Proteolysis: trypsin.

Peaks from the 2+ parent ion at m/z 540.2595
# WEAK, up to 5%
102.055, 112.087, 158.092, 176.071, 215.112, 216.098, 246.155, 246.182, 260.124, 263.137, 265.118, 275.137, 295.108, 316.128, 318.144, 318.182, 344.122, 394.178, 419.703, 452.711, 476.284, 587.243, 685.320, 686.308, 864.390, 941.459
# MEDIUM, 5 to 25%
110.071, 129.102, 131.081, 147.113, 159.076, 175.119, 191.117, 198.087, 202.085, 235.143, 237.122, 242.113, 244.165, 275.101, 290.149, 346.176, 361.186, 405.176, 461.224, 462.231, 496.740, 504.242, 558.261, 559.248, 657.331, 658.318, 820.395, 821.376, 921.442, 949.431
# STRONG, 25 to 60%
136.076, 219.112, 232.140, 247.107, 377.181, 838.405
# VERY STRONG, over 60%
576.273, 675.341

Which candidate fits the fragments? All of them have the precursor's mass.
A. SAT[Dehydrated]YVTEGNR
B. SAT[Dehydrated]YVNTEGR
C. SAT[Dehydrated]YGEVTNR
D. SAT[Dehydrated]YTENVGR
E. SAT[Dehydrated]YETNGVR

B; SAT[Dehydrated]YVNTEGR.

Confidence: 90%
Assignments: immonium E = 102.055, immonium R-NH3 = 112.087, a2+ = 131.081, immonium Y = 136.076, y1-NH3+ = 158.092, b2+ = 159.076, y1+ = 175.119, int. NT-H2O = 198.087, y2-NH3+ = 215.112, int. NT = 216.098, int. T[Dehydrated]Y-CO = 219.112, y2+ = 232.140, int. YV-CO = 235.143, b3+ = 242.113, int. T[Dehydrated]Y = 247.107, int. YV = 263.137, int. AT[Dehydrated]Y = 318.144, int. T[Dehydrated]YV = 346.176, y3+ = 361.186, a4+ = 377.181, b4+ = 405.176, y7++ = 419.703, y8-NH3++ = 452.711, y8++ = 461.224, y4+ = 462.231, y9++ = 496.740, b5+ = 504.242, y5-H2O+ = 558.261, y5-NH3+ = 559.248, y5+ = 576.273, y6-H2O+ = 657.331, y6-NH3+ = 658.318, y6+ = 675.341, y7-H2O+ = 820.395, y7-NH3+ = 821.376, y7+ = 838.405, y8+ = 921.442